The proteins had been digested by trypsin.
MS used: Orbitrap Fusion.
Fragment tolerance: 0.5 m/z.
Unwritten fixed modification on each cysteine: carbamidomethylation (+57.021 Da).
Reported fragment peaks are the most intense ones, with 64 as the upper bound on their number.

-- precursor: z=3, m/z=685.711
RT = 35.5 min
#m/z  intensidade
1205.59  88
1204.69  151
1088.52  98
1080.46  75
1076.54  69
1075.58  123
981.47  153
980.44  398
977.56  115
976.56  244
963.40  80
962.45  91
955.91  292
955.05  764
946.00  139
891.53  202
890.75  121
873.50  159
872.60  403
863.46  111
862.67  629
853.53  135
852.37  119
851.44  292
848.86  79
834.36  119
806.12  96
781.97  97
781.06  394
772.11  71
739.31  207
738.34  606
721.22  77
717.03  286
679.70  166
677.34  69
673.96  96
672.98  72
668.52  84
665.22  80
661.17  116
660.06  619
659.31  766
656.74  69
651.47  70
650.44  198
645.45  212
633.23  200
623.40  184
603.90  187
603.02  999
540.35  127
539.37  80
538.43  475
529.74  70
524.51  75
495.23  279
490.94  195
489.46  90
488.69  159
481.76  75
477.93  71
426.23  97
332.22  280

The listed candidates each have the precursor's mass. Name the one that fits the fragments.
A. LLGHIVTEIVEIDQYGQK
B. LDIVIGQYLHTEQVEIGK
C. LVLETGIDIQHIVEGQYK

LLGHIVTEIVEIDQYGQK, candidate A. In terms of matched b and y ions, the counts are 24 for A, 4 for B and 5 for C.

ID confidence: 0.99
Fragment assignments: 332.22 = y3, 426.23 = y7²⁺, 488.69 = b9²⁺, 490.94 = y8²⁺, 495.23 = y4, 538.43 = b10²⁺, 540.35 = y9²⁺, 603.02 = b11²⁺, 623.40 = y5, 650.44 = b12-H2O²⁺, 659.31 = b12²⁺, 679.70 = precursor-H2O³⁺, 717.03 = b13²⁺, 721.22 = y6-NH3, 738.34 = y6, 739.31 = y6+i, 772.11 = b14-H2O²⁺, 781.06 = b14²⁺, 834.36 = y7-NH3, 851.44 = y7, 852.37 = y7+i, 853.53 = b15-H2O²⁺, 862.67 = b15²⁺, 946.00 = b17-H2O²⁺, 955.05 = b17²⁺, 962.45 = y8-H2O or y17-H2O²⁺, 976.56 = b9, 977.56 = b9+i, 980.44 = y8, 981.47 = y8+i, 1075.58 = b10, 1076.54 = b10+i, 1204.69 = b11, 1205.59 = b11+i